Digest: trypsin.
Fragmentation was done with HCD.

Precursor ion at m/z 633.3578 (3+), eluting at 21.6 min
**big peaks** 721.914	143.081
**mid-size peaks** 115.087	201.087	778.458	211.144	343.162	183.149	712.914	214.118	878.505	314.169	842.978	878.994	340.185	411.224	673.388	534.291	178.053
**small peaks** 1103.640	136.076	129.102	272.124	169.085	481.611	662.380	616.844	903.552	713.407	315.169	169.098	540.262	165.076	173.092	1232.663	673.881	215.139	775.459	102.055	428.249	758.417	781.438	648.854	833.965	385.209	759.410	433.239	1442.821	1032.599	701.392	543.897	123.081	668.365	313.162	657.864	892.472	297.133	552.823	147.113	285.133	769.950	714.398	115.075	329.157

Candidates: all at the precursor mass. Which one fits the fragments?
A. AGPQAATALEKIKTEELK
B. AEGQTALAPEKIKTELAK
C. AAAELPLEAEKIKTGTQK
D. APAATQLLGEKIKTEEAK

AAAELPLEAEKIKTGTQK, choice C.

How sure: 99%
Annotated peaks: E immonium 102.055, a2 115.087, y1-H2O 129.102, b2 143.081, y1 147.113, internal AE-CO 173.092, internal LP-CO 183.149, internal AE 201.087, internal LP 211.144, b3 214.118, internal AAE 272.124, internal AEL 314.169, internal ELP 340.185, b4 343.162, internal AAEL 385.209, internal AELP 411.224, y4 433.239, y5 534.291, internal PLEAE 540.262, y11^2 616.844, y6 662.380, internal PLEAEK 668.365, y12^2 673.388, b13-H2O^2 673.881, y13-H2O^2 712.914, y13-NH3^2 713.407, y13^2 721.914, y14-NH3^2 769.950, y7 775.459, y14^2 778.458, y15-H2O^2 833.965, y15^2 842.978, y16^2 878.505, y8 903.552, y9 1032.599, y10 1103.640, y13 1442.821